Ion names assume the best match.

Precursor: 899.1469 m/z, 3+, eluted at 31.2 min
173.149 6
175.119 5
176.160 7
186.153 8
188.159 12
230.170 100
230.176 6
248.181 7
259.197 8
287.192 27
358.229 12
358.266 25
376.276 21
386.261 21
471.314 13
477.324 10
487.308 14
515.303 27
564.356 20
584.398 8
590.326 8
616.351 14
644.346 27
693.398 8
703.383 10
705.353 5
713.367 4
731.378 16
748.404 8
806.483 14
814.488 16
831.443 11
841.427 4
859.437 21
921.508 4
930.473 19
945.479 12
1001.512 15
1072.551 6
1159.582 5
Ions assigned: 376.276 -> y1 +K(tmt) | 477.324 -> y2 +T | 564.356 -> y3 +S | 693.398 -> y4 +E | 806.483 -> y5 +L | 921.508 -> y6 +D | 287.192 -> b1 +(tmt)-G | 386.261 -> b2 +V | 515.303 -> b3 +E | 644.346 -> b4 +E | 731.378 -> b5 +S | 859.437 -> b6 +Q | 930.473 -> b7 +A | 1001.512 -> b8 +A | 1072.551 -> b9 +A | 1159.582 -> b10 +S | 945.479 -> b14++ | 713.367 -> b5-H2O | 841.427 -> b6-H2O | 259.197 -> a1 | 358.266 -> a2 | 487.308 -> a3 | 616.351 -> a4 | 703.383 -> a5 | 831.443 -> a6 | 230.170 -> cleaved tag
Sequences that fit:
  (tmt)-GVEESQAAASEK(tmt)EDLESTK(tmt) | high, 99%
Mass error: +0.8 ppm; From protein: GOLD domain-containing protein (Tmed8, A0ABK0M1P8)

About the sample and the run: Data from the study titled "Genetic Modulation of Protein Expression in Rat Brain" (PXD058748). Organism(s): Rattus norvegicus. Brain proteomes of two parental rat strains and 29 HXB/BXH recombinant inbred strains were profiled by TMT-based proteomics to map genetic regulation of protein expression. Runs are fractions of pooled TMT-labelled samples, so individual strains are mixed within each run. Sample conditions: material: whole brain. The sample was digested using trypsin. Measured on Orbitrap Fusion (HCD).